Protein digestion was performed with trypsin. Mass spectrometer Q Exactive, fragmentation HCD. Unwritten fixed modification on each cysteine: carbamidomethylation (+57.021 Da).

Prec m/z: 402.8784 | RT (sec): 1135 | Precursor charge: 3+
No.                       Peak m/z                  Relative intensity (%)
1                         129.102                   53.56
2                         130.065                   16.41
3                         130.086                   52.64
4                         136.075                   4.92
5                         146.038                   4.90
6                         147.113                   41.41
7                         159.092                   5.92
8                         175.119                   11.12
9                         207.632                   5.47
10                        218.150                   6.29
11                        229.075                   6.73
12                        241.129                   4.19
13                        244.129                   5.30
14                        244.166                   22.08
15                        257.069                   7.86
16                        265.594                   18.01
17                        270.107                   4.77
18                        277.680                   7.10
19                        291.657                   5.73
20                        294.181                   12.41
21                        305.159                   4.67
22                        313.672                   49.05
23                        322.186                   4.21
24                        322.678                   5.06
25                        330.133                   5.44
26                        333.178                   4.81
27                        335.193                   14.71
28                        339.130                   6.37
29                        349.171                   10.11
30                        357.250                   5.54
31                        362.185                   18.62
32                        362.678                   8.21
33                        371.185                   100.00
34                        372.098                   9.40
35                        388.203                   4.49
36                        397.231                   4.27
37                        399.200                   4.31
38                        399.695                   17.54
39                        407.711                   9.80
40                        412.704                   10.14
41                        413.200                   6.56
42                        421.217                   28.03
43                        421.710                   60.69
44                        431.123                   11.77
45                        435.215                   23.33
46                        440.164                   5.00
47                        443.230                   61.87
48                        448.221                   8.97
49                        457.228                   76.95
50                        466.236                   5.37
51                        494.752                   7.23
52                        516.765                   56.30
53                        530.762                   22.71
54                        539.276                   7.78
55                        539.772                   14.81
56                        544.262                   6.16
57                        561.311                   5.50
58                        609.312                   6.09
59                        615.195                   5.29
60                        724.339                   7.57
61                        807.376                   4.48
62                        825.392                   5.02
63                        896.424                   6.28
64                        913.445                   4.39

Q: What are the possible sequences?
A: TRRPDN[Deamidated]TAFK
Probability: 99%
Not ruled out: none

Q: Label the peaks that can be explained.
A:
* 129.102 = y1-18
* 130.086 = y1-17
* 147.113 = y1
* 207.632 = b3^2
* 241.129 = b2-17
* 294.181 = y2
* 305.159 = b5-17^2
* 313.672 = b5^2
* 371.185 = b6^2
* 397.231 = b3-17
* 412.704 = b7-18^2
* 413.200 = b7-17^2
* 421.710 = b7^2
* 448.221 = b8-18^2
* 457.228 = b8^2
* 466.236 = y8-18^2
* 530.762 = b9^2
* 609.312 = b5-17
* 724.339 = b6-17
* 825.392 = b7-17
* 896.424 = b8-17
* 913.445 = b8

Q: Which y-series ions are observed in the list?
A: y1 and y2.